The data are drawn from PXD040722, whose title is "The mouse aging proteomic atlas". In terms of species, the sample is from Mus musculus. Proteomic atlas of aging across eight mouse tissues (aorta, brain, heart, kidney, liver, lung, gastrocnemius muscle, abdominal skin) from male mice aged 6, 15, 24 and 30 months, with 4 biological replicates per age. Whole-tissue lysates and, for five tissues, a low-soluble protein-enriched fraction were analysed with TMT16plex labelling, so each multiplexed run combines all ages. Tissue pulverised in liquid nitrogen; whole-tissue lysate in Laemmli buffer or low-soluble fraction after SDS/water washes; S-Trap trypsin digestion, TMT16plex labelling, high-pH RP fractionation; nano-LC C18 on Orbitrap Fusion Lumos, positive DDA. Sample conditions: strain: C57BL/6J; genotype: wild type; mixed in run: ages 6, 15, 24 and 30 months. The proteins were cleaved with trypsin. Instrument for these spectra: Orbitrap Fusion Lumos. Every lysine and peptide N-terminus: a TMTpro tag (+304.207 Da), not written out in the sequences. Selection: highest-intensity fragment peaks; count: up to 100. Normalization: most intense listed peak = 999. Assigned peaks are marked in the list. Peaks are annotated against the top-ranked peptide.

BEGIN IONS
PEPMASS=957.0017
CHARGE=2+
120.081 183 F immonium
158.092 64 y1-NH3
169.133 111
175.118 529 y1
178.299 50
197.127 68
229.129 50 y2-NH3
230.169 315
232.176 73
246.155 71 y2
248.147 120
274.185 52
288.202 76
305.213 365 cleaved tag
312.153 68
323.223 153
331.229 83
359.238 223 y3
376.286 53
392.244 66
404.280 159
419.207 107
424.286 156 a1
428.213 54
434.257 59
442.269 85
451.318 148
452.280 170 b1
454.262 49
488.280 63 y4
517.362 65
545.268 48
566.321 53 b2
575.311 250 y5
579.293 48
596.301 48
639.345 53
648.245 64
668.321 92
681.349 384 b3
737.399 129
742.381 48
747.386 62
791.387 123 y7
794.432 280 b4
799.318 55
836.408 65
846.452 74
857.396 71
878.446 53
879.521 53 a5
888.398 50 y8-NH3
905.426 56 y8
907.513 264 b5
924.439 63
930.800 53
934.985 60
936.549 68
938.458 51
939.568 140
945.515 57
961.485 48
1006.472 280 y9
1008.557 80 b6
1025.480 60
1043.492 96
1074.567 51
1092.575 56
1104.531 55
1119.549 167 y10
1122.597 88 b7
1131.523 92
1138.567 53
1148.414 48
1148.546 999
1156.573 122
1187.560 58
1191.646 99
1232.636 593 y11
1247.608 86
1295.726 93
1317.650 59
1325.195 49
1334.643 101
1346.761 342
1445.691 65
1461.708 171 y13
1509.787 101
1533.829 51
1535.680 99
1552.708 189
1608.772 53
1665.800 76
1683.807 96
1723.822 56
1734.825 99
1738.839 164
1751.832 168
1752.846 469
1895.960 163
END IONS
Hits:
1) FNDLITNSESEIAR (near certain)
Mods: only the fixed ones; Elemental formula: C76[13C]7H134N20[15N]2O29; Theoretical neutral mass: 1911.9863 Da; Intensity explained: 38%; Bonds covered: 12 of 13; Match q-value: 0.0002; Species: Mus musculus; Order not shown by the fragments: S8-E9